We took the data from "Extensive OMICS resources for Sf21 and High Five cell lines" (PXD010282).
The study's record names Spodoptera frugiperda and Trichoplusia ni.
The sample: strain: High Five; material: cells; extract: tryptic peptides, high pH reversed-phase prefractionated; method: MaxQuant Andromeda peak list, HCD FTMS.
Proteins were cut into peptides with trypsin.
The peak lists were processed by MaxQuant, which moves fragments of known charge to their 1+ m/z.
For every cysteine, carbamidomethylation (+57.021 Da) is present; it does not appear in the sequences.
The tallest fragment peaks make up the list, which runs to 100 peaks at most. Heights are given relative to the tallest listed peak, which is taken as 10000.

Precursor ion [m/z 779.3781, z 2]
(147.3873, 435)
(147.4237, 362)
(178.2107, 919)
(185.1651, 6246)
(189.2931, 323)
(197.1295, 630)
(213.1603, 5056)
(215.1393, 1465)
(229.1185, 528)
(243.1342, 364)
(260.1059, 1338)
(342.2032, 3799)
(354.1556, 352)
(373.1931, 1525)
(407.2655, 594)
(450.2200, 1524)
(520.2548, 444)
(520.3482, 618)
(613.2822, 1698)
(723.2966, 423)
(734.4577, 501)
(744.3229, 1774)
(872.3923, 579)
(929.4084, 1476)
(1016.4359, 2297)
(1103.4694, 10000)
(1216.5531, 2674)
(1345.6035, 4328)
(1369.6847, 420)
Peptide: LVEISSGQMYSTDK
Certainty: 99%
Share of listed intensity explained: 85%
Bonds covered: 8 of 13
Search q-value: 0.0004
Protein: Uncharacterized protein LOC113493393 (LOC113493393, A0A7E5VFT7)
Taxon: Trichoplusia ni
Residues the ladder does not order: L1-V2, G7-Q8, S11-K14
Peak labels: 450.2200 is y4, 613.2822 is y5, 744.3229 is y6, 929.4084 is y8, 1016.4359 is y9, 1103.4694 is y10, 1216.5531 is y11, 1345.6035 is y12, 213.1603 is b2, 342.2032 is b3, 185.1651 is a2, 215.1393 is internal-EI-CO, 229.1185 is internal-VE, 243.1342 is internal-EI, 260.1059 is internal-QM